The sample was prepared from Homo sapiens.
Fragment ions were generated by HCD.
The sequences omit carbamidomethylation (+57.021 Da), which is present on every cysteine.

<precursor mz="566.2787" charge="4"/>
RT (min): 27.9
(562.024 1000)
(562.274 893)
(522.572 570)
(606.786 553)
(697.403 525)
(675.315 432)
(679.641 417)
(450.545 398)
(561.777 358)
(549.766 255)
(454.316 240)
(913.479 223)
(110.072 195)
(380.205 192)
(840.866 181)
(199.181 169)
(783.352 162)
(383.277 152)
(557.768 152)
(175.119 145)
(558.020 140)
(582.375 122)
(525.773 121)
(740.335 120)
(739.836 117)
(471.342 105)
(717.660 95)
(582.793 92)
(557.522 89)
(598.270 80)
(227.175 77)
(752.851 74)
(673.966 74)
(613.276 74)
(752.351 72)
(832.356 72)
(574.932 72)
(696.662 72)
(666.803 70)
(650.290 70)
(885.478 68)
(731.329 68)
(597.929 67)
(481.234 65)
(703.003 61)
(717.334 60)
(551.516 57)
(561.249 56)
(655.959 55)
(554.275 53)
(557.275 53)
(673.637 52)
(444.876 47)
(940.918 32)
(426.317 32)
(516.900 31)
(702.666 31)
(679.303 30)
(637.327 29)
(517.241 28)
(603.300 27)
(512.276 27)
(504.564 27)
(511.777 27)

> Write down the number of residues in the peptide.
Residues: 18.

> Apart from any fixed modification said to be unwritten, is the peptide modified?
Modifications to report: none.

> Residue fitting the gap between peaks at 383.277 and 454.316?
The gap is 71.039, which matches alanine (A), residue mass 71.037.

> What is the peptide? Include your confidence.
RLLAQDSEHNHSDRNWQR
P(correct): 99%
Other contenders: none close

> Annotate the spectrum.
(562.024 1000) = prec-NH3^4
(562.274 893) = prec-NH3^4 iso1
(522.572 570) = y12^3
(606.786 553) = y9^2
(697.403 525) = b6
(675.315 432) = y10^2
(679.641 417) = unknown
(450.545 398) = y10^3
(561.777 358) = prec-H2O^4
(549.766 255) = y8^2
(454.316 240) = b4
(913.479 223) = b8
(110.072 195) = imm H
(380.205 192) = y5^2
(840.866 181) = y13^2
(199.181 169) = internal-LL-CO
(783.352 162) = y12^2
(383.277 152) = b3
(557.768 152) = unknown
(175.119 145) = y1
(558.020 140) = unknown
(582.375 122) = b5
(525.773 121) = b9^2
(740.335 120) = y11^2 iso1
(739.836 117) = y11^2
(471.342 105) = unknown
(717.660 95) = unknown
(582.793 92) = b10^2
(557.522 89) = unknown
(598.270 80) = y9-NH3^2
(227.175 77) = internal-LL
(752.851 74) = b13^2 iso1
(673.966 74) = unknown
(613.276 74) = unknown
(752.351 72) = b13^2
(832.356 72) = y13-NH3^2
(574.932 72) = unknown
(696.662 72) = b17^3
(666.803 70) = y10-NH3^2
(650.290 70) = unknown
(885.478 68) = a8
(731.329 68) = y11-NH3^2
(597.929 67) = unknown
(481.234 65) = y7^2
(703.003 61) = y17^3 iso1
(717.334 60) = unknown
(551.516 57) = unknown
(561.249 56) = unknown
(655.959 55) = unknown
(554.275 53) = unknown
(557.275 53) = unknown
(673.637 52) = unknown
(444.876 47) = unknown
(940.918 32) = unknown
(426.317 32) = a4
(516.900 31) = unknown
(702.666 31) = y17^3
(679.303 30) = unknown
(637.327 29) = unknown
(517.241 28) = unknown
(603.300 27) = y4
(512.276 27) = unknown
(504.564 27) = unknown
(511.777 27) = unknown

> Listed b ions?
b3, b4, b5, b6, b8, b9, b10, b13 and b17.